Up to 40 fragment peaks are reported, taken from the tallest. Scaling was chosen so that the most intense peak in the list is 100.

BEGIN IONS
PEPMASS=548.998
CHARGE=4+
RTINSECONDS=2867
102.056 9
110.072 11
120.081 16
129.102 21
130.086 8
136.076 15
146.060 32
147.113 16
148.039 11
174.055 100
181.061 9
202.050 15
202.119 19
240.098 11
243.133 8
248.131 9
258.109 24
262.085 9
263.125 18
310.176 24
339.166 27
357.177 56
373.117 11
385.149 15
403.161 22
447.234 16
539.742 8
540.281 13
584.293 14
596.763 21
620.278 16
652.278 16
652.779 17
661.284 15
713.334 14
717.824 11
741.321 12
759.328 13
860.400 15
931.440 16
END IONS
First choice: QEVPSW[Dioxidation]LENM[Oxidation]AFEHHYK
Confidence in the match: highly likely
Mods: dioxidation on W6 and oxidation on M10; Elemental formula: C98H137N25O31S; Cleavages seen: 13 of 16; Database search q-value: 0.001; Observed mass: 2191.963 Da
Peak assignments: imm(E) = 102.056 | imm(H) = 110.072 | imm(F) = 120.081 | y1-18 = 129.102 | y1-17 = 130.086 | imm(Y) = 136.076 | y1 = 147.113 | b2-18 = 240.098 | int LE = 243.133 | b2 = 258.109 | int NM[Oxidation] = 262.085 | y2 = 310.176 | b3-18 = 339.166 | b3 = 357.177 | int PSW[Dioxidation]-18 = 385.149 | int PSW[Dioxidation] = 403.161 | y3 = 447.234 | y8^2+ = 539.742 | y4 = 584.293 | y9^2+ = 596.763 | y10-18^2+ = 652.278 | y10-18^2+ 13C = 652.779 | y10^2+ = 661.284 | y5 = 713.334 | y11^2+ = 717.824 | b6-18 = 741.321 | b6 = 759.328 | y6 = 860.400 | y7 = 931.440

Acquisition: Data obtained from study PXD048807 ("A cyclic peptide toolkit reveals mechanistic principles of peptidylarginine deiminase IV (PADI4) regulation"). The biological source of the sample is Mus musculus. Sample conditions: strain: E14 mouse embryonic stem cells; material: cell lysate; genotype: stable expression of human PADI4; extract: cyclic peptide pull-down. Protein digestion was performed with trypsin. MS2 spectra: HCD, acquired on Q Exactive.